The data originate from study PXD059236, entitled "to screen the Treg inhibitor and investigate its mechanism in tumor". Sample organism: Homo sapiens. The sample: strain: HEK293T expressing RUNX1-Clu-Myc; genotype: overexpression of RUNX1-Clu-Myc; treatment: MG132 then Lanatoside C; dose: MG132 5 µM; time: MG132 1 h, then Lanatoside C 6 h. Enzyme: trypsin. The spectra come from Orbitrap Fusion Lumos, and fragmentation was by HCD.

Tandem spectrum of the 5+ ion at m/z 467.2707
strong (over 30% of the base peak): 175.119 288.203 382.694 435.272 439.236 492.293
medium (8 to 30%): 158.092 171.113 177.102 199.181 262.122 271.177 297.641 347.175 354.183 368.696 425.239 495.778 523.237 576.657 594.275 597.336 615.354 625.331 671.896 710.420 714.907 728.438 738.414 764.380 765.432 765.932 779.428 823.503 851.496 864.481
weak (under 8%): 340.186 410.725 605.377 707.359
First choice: GLN(deam)GRGHALLILRPEELGFLR [90%]
Modifications: deamidation on N3
Chemical formula: C105H174N32O28
Theoretical neutral mass: 2331.3175 Da
Share of listed intensity explained: 63%
Bond coverage: 11 of 20
Protein's organism: Homo sapiens
Neutral mass: 2331.317 Da
Ion assignments: 158.092 = y1-NH3 | 171.113 = b2 | 175.119 = y1 | 271.177 = y2-NH3 | 288.203 = y2 | 347.175 = b7^2 | 382.694 = b8^2 | 435.272 = y3 | 439.236 = b9^2 | 492.293 = y4 | 495.778 = b10^2 | 576.657 = b16^3 | 605.377 = y5 | 615.354 = y10^2 | 671.896 = y11^2 | 728.438 = y12^2 | 764.380 = b8 | 864.481 = b16^2